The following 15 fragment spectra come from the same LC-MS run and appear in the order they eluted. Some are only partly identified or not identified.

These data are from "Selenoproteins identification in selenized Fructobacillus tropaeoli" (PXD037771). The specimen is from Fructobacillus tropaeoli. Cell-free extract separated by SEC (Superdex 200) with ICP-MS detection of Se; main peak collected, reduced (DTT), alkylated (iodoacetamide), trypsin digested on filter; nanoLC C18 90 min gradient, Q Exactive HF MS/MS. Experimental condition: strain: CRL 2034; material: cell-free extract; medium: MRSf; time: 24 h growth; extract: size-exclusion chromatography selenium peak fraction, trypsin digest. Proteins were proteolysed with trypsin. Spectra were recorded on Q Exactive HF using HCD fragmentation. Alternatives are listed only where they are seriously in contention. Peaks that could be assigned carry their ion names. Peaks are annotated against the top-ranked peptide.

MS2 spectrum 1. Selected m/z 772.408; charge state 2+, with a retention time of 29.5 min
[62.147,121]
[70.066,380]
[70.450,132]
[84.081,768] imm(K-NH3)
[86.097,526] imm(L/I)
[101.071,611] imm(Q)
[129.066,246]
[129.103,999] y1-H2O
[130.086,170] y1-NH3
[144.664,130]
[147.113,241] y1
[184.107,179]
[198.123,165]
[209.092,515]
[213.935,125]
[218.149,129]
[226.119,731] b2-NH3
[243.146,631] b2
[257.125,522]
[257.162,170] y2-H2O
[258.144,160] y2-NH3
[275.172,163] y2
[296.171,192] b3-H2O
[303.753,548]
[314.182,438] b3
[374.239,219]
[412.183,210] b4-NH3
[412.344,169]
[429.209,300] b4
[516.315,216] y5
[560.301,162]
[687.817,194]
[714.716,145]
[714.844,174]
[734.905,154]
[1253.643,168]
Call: NKADIATDQAAGLQK
P(correct): 0.90
Modifications: none; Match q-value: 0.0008; Protein match: Exopolysaccharide export protein/domain GumC/Wzc1 (GumC) (R53137_KAKDMLNK_00104, A0ABN9YNG7); Taxon: Fructobacillus tropaeoli; Neutral mass: 1542.801 Da

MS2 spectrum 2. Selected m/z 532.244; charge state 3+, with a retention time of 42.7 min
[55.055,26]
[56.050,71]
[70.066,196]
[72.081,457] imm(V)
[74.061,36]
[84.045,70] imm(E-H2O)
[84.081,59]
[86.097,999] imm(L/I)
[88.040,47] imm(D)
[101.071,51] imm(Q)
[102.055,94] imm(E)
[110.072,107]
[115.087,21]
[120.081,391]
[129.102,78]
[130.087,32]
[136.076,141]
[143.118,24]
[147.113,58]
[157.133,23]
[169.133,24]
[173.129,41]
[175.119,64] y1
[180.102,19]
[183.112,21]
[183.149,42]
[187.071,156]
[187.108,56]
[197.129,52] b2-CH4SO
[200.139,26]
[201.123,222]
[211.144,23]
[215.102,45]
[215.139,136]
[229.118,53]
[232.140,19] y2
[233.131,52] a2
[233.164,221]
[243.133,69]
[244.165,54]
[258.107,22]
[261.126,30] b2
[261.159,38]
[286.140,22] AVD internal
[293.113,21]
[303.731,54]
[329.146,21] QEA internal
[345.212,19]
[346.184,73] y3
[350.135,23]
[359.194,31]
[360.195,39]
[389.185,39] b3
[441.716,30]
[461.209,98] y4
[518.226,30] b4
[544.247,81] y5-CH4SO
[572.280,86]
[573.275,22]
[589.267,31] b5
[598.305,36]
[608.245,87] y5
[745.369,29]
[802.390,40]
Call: M[Oxidation]LQEAVDALM[Oxidation]DNGR
P(correct): 0.99
Modifications: oxidation on M1 and oxidation on M10; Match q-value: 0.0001; Protein match: DNA-directed RNA polymerase subunit beta' (rpoC, A0A3F3H2A3); Taxon: Fructobacillus tropaeoli; Neutral mass: 1593.710 Da

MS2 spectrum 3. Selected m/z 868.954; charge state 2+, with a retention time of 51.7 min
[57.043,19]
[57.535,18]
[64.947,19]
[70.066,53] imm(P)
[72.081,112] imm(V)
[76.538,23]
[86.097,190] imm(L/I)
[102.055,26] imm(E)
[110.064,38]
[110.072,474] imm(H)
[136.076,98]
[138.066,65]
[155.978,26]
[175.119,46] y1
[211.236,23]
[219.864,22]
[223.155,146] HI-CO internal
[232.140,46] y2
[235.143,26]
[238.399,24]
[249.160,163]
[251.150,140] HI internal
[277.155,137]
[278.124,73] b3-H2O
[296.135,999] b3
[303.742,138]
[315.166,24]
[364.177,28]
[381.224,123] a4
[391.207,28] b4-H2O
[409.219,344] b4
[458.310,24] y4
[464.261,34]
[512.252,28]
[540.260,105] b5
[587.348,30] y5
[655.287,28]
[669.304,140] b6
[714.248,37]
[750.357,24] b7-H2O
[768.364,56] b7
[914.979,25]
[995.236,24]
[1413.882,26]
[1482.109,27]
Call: TGHIMEVPVGEELIGR
P(correct): 0.99
Modifications: none; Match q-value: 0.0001; Protein match: ATP synthase subunit alpha (atpA, A0A3F3HG85); Taxon: Fructobacillus tropaeoli; Neutral mass: 1735.893 Da

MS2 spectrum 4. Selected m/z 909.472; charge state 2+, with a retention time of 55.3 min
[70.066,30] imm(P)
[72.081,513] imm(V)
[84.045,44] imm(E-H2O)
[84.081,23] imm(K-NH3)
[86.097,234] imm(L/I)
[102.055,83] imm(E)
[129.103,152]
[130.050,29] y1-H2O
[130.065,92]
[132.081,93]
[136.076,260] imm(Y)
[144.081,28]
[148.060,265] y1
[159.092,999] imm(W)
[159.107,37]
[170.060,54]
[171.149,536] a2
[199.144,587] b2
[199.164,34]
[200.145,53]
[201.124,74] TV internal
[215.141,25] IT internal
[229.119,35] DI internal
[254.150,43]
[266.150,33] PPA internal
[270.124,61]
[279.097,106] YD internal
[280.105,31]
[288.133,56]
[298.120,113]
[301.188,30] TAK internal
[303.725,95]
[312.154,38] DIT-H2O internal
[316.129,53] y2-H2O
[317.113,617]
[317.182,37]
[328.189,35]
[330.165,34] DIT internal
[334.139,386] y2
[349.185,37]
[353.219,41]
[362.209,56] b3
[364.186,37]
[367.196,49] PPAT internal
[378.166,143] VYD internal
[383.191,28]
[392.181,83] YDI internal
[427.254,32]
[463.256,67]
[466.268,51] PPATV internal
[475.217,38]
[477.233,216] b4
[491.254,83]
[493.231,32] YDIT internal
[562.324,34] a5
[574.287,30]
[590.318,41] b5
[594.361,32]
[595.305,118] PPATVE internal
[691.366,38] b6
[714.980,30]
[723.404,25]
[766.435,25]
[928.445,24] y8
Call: VVYDITAKPPATVEWE
P(correct): 0.99
Modifications: none; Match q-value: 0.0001; Protein match: GMP synthase [glutamine-hydrolyzing] (guaA, A0ABN9YSB5); Taxon: Fructobacillus tropaeoli; Neutral mass: 1816.929 Da

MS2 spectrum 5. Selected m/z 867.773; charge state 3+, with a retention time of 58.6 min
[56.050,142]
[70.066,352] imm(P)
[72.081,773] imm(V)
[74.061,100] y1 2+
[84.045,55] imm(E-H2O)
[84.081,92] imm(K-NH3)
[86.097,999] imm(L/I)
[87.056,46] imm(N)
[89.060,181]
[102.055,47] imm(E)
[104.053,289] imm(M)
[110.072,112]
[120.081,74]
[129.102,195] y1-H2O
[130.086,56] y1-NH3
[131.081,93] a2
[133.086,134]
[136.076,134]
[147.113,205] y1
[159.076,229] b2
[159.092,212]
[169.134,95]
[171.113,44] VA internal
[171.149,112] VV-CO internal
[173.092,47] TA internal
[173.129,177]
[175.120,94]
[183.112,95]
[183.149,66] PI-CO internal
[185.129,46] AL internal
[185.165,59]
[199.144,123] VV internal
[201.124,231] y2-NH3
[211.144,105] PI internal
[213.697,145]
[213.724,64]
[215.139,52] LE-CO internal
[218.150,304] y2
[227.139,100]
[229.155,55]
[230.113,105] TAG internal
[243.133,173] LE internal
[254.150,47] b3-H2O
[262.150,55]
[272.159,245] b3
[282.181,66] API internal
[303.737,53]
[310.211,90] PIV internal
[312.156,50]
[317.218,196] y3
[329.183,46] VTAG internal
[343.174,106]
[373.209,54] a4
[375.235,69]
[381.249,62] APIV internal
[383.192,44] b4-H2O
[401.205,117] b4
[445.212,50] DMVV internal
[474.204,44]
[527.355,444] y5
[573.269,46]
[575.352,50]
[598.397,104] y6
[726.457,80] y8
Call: SALEGADMVVVTAGMGGGTGNGAAPIVAK
P(correct): 0.90
Modifications: none; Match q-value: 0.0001; Protein match: Cell division protein FtsZ (ftsZ, A0A3F3GWZ9); Taxon: Fructobacillus tropaeoli; Neutral mass: 2600.297 Da

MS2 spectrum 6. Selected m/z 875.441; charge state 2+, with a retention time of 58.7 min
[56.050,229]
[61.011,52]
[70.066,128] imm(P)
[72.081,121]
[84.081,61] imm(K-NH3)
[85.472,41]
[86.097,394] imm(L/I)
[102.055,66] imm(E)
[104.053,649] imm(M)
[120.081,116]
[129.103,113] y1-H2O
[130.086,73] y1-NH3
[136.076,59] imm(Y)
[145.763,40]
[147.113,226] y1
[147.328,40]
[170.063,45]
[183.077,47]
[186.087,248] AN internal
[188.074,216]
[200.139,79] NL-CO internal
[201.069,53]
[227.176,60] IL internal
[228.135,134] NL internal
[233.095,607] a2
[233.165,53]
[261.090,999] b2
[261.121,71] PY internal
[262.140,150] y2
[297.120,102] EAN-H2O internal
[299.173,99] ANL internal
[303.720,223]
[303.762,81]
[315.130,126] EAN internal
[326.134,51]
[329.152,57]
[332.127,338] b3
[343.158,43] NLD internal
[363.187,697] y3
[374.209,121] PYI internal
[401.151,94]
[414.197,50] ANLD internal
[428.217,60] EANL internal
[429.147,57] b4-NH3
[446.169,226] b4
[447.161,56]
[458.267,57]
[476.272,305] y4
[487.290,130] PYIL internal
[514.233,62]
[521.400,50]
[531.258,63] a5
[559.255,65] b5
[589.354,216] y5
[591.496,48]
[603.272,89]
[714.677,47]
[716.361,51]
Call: MEANLDNPYILITDK
P(correct): 0.99
Modifications: none; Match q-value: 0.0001; Protein match: Chaperonin GroEL (groEL, A0A3F3GZF0); Taxon: Fructobacillus tropaeoli; Neutral mass: 1748.867 Da

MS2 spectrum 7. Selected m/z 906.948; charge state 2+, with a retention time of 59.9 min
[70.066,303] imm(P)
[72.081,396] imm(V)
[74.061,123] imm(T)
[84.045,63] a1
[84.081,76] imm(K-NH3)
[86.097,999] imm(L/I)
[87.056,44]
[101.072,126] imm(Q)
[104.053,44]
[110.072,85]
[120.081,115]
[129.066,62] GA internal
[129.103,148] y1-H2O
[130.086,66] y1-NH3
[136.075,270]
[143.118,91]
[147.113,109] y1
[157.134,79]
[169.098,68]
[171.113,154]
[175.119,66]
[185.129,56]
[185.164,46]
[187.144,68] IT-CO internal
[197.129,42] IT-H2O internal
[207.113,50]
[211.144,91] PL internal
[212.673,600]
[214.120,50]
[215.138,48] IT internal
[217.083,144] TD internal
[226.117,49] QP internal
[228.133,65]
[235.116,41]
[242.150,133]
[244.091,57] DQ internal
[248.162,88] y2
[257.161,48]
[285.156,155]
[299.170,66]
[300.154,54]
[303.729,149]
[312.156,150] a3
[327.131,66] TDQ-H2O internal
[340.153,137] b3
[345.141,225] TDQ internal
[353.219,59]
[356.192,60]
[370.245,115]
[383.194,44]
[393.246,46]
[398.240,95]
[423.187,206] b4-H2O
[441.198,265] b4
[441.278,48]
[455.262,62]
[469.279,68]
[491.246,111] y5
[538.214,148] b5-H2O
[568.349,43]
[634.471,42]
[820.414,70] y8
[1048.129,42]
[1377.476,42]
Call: [Gln->pyro-Glu]-QDITDQPLVTIDGADTK
P(correct): 0.90
Modifications: cyclisation to pyroglutamate on the N-terminus; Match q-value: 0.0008; Protein match: Ribonuclease R (rnr, A0ABN9YU02); Taxon: Fructobacillus tropaeoli; Neutral mass: 1811.881 Da

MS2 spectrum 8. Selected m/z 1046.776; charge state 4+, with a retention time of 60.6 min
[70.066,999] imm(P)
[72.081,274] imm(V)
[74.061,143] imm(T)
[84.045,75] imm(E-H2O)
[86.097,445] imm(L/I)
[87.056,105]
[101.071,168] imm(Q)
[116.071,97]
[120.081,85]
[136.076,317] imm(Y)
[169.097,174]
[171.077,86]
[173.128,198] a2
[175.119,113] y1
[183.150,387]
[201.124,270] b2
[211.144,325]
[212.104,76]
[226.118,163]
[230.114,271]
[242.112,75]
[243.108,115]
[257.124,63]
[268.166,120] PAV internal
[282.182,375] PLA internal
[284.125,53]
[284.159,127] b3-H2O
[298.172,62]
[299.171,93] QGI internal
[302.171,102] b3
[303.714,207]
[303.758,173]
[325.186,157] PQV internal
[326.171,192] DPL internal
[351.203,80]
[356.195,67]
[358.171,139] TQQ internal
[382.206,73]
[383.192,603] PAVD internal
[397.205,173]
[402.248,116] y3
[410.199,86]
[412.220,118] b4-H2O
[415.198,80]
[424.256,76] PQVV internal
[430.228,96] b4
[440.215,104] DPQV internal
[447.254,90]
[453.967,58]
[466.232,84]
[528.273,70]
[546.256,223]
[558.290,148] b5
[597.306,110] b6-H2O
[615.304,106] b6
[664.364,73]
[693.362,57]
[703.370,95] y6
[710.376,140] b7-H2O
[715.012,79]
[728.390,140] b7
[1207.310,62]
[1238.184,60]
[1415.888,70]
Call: SLTQQGIYPAVDPLASTSSALDPQVVGQEHYEVATEVQR
P(correct): 0.60
Neutral mass: 4183.075 Da

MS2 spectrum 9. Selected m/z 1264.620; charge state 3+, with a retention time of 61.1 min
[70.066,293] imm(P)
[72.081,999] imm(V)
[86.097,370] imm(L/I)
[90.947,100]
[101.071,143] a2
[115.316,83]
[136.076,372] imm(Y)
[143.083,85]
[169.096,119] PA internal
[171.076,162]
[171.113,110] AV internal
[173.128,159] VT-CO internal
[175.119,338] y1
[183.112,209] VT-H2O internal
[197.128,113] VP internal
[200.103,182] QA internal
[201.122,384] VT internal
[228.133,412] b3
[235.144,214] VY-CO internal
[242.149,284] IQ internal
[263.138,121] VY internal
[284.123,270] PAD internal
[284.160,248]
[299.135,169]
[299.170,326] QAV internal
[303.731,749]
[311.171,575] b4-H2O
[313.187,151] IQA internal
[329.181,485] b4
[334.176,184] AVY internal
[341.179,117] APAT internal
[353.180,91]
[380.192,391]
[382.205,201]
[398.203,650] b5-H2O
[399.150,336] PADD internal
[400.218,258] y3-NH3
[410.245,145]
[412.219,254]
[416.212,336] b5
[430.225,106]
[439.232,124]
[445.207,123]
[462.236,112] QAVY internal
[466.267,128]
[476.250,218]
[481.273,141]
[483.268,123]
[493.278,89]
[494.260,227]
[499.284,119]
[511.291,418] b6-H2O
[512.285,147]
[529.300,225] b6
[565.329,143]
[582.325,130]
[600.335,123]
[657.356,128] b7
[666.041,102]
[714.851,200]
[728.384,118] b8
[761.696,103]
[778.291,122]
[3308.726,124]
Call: GAVTSIQAVYVPADDYTDPAPATTFAHLDATTNLER
P(correct): 0.60
Neutral mass: 3790.838 Da

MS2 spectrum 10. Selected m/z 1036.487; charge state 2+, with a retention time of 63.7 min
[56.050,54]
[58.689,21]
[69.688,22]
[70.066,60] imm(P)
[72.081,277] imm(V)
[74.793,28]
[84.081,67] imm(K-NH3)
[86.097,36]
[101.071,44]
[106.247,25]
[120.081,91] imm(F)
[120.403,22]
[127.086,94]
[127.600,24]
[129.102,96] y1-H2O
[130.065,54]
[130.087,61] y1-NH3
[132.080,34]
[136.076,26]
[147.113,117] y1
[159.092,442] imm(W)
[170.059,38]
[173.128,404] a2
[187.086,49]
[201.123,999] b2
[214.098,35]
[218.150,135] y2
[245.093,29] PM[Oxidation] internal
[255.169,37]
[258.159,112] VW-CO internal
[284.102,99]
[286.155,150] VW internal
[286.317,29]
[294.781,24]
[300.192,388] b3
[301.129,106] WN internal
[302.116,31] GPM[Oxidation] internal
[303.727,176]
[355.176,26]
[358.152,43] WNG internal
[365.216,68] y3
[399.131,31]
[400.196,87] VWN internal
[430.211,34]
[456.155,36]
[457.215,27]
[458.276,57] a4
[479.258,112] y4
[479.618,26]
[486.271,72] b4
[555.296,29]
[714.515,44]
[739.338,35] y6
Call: TVVWNGPM[Oxidation]GVFEMENFAK
P(correct): 0.85
Modifications: oxidation on M8; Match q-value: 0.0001; Protein match: Phosphoglycerate kinase (pgk, A0A3F3H4C0); Taxon: Fructobacillus tropaeoli; Neutral mass: 2070.959 Da

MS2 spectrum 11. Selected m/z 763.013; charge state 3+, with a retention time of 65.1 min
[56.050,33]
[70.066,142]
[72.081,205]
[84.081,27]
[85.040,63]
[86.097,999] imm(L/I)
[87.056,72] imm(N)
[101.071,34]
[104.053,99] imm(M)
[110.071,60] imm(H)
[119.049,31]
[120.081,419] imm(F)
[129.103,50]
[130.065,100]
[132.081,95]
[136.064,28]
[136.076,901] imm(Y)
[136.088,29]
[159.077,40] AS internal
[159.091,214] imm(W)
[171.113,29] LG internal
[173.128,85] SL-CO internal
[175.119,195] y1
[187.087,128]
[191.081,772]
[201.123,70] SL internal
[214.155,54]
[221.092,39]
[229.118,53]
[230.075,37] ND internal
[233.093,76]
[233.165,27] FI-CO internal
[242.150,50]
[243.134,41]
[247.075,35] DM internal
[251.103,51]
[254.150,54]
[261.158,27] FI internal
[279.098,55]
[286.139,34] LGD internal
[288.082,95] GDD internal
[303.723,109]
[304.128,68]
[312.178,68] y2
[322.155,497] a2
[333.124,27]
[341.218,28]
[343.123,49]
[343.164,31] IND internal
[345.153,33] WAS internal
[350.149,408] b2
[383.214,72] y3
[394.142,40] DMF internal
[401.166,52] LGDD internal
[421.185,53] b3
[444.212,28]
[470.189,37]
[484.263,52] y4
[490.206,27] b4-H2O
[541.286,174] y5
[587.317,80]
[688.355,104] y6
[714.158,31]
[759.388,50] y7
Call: YWASLGDDMFINDAFGTAHR
P(correct): 0.90
Modifications: none; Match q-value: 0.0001; Protein match: Phosphoglycerate kinase (pgk, A0A3F3H4C0); Taxon: Fructobacillus tropaeoli; Neutral mass: 2286.017 Da

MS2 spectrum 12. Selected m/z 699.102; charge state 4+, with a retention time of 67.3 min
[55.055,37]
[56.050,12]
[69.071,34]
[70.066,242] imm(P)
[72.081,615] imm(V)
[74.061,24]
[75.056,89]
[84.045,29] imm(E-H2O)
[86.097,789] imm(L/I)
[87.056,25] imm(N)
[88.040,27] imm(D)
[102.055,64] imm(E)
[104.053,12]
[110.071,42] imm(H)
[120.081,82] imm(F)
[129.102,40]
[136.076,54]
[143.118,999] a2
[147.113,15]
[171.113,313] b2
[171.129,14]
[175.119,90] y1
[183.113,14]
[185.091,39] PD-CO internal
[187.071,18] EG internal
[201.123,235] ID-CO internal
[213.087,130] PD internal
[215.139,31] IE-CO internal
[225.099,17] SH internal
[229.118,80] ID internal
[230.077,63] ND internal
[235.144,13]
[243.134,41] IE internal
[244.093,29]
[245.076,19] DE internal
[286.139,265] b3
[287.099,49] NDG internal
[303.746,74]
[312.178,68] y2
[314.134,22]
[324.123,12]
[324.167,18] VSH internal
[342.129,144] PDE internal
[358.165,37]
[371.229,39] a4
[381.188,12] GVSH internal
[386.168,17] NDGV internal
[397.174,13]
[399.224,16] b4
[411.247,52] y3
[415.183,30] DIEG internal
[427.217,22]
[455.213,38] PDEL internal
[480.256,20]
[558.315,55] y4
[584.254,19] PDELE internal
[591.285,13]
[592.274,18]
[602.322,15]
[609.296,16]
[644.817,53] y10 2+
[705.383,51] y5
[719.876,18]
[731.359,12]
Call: GIDIEGVSHVINDGVPDELEFFVHR
P(correct): 0.90
Modifications: none; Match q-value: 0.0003; Protein match: DEAD-box ATP-dependent RNA helicase CshB (cshB, A0A3F3H6S0); Taxon: Fructobacillus tropaeoli; Neutral mass: 2792.379 Da

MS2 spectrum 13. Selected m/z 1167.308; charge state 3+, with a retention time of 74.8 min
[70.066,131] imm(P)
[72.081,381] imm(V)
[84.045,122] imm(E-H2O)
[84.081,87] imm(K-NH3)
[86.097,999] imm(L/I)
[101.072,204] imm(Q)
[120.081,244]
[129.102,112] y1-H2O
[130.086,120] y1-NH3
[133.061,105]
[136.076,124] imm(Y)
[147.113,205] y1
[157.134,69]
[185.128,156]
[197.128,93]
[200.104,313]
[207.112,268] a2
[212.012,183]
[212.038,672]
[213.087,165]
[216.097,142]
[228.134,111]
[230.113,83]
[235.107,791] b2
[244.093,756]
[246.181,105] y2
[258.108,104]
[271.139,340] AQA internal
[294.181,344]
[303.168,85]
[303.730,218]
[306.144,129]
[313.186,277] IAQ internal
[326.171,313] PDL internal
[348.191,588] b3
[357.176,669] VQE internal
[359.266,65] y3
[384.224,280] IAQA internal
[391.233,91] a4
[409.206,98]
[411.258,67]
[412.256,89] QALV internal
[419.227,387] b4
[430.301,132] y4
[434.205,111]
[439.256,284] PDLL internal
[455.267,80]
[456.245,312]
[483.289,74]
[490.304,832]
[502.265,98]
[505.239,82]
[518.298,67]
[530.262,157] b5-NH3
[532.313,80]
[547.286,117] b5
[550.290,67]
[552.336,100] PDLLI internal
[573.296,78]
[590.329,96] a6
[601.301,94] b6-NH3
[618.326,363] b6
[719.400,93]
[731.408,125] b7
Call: AYIAQALVQEPDLLILDEPTAALDANHALALVK
P(correct): 0.90
Modifications: none; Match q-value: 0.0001; Neutral mass: 3498.902 Da

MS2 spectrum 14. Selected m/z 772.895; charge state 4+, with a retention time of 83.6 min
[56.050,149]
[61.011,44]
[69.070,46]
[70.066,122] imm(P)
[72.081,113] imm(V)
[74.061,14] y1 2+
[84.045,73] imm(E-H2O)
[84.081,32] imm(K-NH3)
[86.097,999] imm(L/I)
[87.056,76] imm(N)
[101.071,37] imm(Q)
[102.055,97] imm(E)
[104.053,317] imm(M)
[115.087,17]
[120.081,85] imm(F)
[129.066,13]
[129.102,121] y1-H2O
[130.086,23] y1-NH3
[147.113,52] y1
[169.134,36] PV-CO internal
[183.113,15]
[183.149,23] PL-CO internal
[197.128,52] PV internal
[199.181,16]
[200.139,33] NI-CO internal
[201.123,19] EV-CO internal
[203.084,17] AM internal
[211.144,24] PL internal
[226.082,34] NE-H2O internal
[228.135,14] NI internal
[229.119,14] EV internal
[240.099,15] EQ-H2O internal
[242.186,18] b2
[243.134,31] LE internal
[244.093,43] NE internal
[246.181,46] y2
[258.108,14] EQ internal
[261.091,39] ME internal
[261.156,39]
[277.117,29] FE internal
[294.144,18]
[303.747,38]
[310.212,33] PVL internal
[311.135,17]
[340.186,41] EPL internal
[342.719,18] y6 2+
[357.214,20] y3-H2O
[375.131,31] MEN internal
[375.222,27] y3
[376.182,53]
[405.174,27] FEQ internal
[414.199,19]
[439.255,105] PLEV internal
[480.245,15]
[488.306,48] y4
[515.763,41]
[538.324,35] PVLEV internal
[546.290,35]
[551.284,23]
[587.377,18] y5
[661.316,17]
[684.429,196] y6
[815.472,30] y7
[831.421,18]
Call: IKETTGNEPLEVFEQAMENIMPVLEVK
P(correct): 0.90
Modifications: none; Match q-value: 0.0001; Protein match: Small ribosomal subunit protein uS7 (rpsG, A0A3F3HFN4); Taxon: Fructobacillus tropaeoli; Neutral mass: 3087.551 Da

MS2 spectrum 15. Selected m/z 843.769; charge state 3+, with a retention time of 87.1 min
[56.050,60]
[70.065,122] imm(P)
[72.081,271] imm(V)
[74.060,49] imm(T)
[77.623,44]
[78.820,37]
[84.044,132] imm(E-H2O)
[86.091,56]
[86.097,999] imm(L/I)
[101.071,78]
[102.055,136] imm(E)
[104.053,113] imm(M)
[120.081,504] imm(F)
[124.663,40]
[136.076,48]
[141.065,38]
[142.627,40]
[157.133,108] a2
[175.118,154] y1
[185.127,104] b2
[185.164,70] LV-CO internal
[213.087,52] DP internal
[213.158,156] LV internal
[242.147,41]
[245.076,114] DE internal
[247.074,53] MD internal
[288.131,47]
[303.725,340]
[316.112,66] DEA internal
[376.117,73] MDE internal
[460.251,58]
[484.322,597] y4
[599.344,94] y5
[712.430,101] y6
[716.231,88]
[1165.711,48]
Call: ALTNDPDILLMDEAFSALDPLVR
P(correct): 0.60
Neutral mass: 2528.285 Da